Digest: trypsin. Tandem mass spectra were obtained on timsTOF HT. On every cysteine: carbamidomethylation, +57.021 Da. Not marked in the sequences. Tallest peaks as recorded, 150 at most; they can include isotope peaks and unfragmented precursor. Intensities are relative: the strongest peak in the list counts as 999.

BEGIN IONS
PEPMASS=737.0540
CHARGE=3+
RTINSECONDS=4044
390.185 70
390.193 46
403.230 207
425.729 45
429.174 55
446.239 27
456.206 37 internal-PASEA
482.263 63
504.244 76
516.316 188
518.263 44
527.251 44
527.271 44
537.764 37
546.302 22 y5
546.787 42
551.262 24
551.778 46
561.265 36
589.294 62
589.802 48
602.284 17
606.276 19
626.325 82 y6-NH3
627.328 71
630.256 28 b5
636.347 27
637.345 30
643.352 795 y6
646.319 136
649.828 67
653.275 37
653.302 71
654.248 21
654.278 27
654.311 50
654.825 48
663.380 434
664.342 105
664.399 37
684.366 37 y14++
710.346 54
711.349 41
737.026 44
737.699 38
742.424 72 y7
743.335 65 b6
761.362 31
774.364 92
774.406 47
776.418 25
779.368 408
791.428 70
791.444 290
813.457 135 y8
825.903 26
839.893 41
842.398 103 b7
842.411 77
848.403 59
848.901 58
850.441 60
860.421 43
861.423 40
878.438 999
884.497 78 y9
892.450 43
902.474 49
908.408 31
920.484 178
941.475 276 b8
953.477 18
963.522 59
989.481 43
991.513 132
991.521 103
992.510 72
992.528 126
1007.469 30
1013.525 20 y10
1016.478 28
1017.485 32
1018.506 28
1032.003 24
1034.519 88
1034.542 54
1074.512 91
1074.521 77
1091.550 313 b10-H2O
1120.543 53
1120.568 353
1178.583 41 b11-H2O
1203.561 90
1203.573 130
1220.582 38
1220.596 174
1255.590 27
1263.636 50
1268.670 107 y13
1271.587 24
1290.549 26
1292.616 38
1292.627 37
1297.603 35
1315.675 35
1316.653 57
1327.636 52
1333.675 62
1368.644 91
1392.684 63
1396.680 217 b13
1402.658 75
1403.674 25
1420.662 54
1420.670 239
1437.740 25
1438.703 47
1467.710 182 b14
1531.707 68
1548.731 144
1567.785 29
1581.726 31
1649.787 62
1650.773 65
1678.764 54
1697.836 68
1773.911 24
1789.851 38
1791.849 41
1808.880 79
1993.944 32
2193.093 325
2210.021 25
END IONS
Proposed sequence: DEHTFIVVPASEAAVPATQAR
Conf.: 0.90
Close rivals: none
Chemical formula: C97H153N27O32
Calculated monoisotopic mass: 2208.1175 Da
Precursor mass error: +10.3 ppm
Explained intensity: 22%
Bond coverage: 10 of 20
Measured neutral mass: 2208.140 Da
Order taken from the database: D1-F5, P9-S11, A17-R21
Probable co-eluting peptide: LGEHNIDVLEGNEQFINAAK, 3+, precursor 737.71. Ions: y4 403.230, y5 516.316, y6 663.380, b6 664.342, b7 779.368, y7 791.444, b8 878.438, y8 920.484, b9 991.521, y9 1034.519, b10 1120.568, y11 1220.596, y12 1333.675, b13 1420.670, b14 1548.731, b16 1808.880